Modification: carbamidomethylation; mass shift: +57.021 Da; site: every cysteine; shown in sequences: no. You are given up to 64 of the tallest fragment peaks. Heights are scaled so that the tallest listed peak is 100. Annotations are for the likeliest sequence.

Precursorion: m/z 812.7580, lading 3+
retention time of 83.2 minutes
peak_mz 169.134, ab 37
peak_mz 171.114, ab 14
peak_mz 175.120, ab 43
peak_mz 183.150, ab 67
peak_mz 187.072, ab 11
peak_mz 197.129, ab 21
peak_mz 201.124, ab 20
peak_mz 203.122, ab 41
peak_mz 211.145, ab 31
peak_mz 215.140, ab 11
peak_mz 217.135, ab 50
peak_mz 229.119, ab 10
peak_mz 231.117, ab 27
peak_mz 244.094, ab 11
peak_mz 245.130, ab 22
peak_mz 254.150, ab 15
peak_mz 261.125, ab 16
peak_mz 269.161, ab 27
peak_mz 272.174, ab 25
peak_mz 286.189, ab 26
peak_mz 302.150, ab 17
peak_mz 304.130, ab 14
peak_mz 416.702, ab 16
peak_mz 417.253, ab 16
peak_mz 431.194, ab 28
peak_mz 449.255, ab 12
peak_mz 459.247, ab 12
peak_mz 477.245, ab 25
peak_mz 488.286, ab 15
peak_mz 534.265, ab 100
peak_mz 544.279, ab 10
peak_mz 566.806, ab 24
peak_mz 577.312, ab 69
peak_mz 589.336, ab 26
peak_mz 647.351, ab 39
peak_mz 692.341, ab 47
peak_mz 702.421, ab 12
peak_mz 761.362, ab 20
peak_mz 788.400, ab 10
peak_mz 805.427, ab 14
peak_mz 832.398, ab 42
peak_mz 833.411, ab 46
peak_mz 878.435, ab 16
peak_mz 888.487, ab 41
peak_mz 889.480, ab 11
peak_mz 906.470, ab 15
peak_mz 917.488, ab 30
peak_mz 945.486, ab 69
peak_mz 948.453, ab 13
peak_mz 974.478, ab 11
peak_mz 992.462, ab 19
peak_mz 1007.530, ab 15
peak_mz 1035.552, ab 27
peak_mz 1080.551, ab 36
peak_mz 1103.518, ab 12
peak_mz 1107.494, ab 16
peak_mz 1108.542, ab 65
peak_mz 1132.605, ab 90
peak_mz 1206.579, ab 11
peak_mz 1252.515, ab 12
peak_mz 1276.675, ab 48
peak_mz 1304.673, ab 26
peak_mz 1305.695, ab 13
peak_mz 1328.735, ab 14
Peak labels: no assignments
Potential peptides: no peptide assigned

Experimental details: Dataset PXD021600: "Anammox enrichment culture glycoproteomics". Species listed for the study: Candidatus Kuenenia stuttgartensis and Candidatus Brocadia sapporoensis. Experimental condition: material: enrichment culture biomass. The enzyme used for digestion was trypsin. Note that the data were acquired on Q Exactive with HCD fragmentation.